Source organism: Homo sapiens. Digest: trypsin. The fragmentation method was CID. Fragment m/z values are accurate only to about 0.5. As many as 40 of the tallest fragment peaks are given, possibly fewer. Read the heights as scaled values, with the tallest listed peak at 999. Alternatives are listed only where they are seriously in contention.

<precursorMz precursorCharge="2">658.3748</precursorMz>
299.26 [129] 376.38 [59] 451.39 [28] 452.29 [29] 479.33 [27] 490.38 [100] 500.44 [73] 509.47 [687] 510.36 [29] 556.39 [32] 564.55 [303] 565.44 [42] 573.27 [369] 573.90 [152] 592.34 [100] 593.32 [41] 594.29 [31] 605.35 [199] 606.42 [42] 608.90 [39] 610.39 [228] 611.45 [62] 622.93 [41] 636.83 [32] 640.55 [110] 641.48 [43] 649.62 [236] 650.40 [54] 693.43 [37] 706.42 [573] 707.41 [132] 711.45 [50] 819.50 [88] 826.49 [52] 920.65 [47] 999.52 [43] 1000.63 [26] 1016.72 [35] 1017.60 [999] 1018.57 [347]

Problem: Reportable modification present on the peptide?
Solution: Yes - a TMT 6/10/11-plex tag on K10.

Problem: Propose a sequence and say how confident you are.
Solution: VAQPTITDNK[+229.1629] (almost certain, 99%)

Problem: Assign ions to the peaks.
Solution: 1017.60 = y7, 509.47 = y7(2+), 706.42 = y4, 573.27 = y8(2+), 1018.57 = y7+i, 564.55 = y8-H2O(2+), 649.62 = p-H2O(2+), 610.39 = b6, 605.35 = y3, 707.41 = y4+i, 299.26 = b3, 490.38 = y2, 592.34 = b6-H2O, 819.50 = y5, 611.45 = b6+i, 376.38 = y1, 826.49 = b8, 711.45 = b7, 920.65 = y6, 999.52 = y7-H2O, 606.42 = y3+i, 608.90 = y9(2+), 693.43 = b7-H2O, 479.33 = b5-H2O

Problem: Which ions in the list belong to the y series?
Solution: y1, y2, y3, y4, y5, y6, y7, y8 and y9.